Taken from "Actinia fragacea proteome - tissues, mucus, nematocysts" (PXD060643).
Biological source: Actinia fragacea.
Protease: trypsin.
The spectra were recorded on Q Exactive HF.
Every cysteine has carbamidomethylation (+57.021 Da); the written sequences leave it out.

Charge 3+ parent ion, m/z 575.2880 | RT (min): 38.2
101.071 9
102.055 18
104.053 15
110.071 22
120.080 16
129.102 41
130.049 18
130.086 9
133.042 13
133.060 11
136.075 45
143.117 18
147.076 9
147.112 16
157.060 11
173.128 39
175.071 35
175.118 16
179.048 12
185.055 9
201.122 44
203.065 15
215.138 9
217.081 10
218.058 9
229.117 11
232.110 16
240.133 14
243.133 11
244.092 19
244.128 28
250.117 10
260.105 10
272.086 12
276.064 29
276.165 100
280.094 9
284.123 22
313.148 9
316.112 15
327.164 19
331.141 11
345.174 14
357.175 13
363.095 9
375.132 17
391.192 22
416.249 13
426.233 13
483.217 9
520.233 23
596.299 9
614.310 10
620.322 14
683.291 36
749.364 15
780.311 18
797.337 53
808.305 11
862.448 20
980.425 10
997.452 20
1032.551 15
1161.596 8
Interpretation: EKDQILSINYEDTR 99%
Calculated monoisotopic mass: 1722.8424 Da | Error: -0.2 ppm | Bonds covered: 8 of 13 | Observed mass: 1722.842 Da | Residues the ladder does not order: E1-I5, S7-I8
Peak assignments: 101.071 = imm. Q, 102.055 = a1, 136.075 = imm. Y, 175.118 = y1, 240.133 = b2-H2O, 276.165 = y2, 345.174 = a3, 357.175 = int. DQI, 391.192 = y3, 483.217 = b4-H2O, 520.233 = y4, 596.299 = b5-H2O, 614.310 = b5, 683.291 = y5, 780.311 = y6-NH3, 797.337 = y6, 980.425 = y8-NH3, 997.452 = y8